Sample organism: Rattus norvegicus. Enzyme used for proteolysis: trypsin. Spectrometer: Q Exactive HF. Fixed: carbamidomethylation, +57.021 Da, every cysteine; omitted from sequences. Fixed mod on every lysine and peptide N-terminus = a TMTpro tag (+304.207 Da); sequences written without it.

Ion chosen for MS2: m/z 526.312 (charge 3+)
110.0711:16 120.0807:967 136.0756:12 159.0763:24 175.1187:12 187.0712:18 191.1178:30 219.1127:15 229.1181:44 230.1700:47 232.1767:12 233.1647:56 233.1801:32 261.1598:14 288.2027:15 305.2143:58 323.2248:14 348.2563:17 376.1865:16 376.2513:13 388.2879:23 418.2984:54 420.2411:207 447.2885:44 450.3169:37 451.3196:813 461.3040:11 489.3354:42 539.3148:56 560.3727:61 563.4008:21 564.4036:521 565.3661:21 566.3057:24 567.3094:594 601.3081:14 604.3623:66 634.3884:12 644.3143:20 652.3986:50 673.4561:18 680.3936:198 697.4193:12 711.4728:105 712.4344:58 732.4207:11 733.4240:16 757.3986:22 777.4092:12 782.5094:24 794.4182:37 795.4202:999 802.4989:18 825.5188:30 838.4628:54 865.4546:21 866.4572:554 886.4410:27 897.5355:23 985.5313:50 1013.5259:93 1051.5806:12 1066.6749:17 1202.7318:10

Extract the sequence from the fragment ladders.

The 3+ precursor ion, m/z 526.312, has neutral mass 1575.914 Da.

y-ion ladder, read starting at the C-terminus, from H2O plus a proton (19.018):
y1 451.3196: +432.3018 = K(+304.21)
y2 564.4036: +113.0840 = L/I
y3 711.4728: +147.0692 = F
y4 782.5094: +71.0366 = A
y5 897.5355: +115.0261 = D
Delta (MH+ - last y): 679.39 = a gap (residues unknown)

The b ladder begins at 1.007 (a proton) and is read from the N-terminus:
b1 420.2411: +419.2338 = D with the terminal +304.21
b2 567.3094: +147.0683 = F
b3 680.3936: +113.0842 = L/I
b4 795.4202: +115.0266 = D
b5 866.4572: +71.0370 = A
b6 1013.5259: +147.0687 = F
From the last b ion up to MH+ less water: 545.38 = a gap that may be K(+304.21) + L/I (this step gives no order)

Calculated mass 1575.916 Da; matched peptide DFIDAFLK. The steps do not tell L from I, so the letters chosen there are not shown by the ladders.

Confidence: very strong, 99%
Marked peaks:
795.42	b_4
120.08	imm. F
451.32	y_1
567.31	b_2
866.46	b_5
564.40	y_2
420.24	b_1
680.39	b_3
711.47	y_3
1013.53	b_6
305.21	whole tag
233.16	int FI-CO
539.31	a_2
838.46	a_5
652.40	a_3
985.53	a_6
229.12	int ID
191.12	int AF-CO
159.08	int DA-CO
782.51	y_4
897.54	y_5
187.07	int DA
376.19	int FID
219.11	int AF
261.16	int FI
777.41	b_4-H2O